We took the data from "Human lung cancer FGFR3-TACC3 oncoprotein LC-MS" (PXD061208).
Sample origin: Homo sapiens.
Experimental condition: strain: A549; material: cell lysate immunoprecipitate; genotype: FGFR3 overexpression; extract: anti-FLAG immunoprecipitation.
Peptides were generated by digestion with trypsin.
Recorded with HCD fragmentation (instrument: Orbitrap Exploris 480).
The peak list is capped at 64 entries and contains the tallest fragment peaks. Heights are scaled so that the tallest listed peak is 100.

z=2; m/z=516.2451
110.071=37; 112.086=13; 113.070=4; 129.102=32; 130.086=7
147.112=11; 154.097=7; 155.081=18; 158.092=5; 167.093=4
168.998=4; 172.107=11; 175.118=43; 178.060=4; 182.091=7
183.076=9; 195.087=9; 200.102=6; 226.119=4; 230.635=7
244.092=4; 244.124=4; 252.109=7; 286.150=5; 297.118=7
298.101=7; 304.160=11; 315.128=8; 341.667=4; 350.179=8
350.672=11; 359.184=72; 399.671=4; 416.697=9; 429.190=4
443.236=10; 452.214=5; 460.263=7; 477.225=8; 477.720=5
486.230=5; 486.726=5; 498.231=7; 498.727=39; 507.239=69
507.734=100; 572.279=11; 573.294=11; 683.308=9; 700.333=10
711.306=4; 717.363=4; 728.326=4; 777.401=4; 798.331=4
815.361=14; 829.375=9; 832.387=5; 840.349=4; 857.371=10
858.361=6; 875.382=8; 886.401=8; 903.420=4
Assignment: QADQERER
Confidence in the match: confident
PTMs: none | Molecular formula: C39H66N16O17 | Calculated mass: 1030.4792 Da | Intensity explained: 65% | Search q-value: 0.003 | Measured neutral mass: 1030.476 Da | Specificity: one end was not made by the enzyme | Order not shown by the fragments: Q4-E5
Matched peaks:
112.086 imm. R-NH3
158.092 y1-NH3
172.107 a2
175.118 y1
182.091 b2-H2O
183.076 b2-NH3
200.102 b2
244.092 int DQ
286.150 y2-H2O
297.118 b3-H2O
298.101 b3-NH3
304.160 y2
315.128 b3
350.179 y5-H2O²⁺
350.672 y5-NH3²⁺
359.184 y5²⁺
416.697 y6²⁺
429.190 b7²⁺
443.236 y3-NH3
452.214 y7²⁺
460.263 y3
507.239 precursor-H2O²⁺
507.734 precursor-NH3²⁺
572.279 y4-NH3
700.333 y5-NH3
711.306 b6-NH3
717.363 y5
728.326 b6
815.361 y6-NH3
829.375 a7
832.387 y6
840.349 b7-NH3
857.371 b7
886.401 y7-NH3
903.420 y7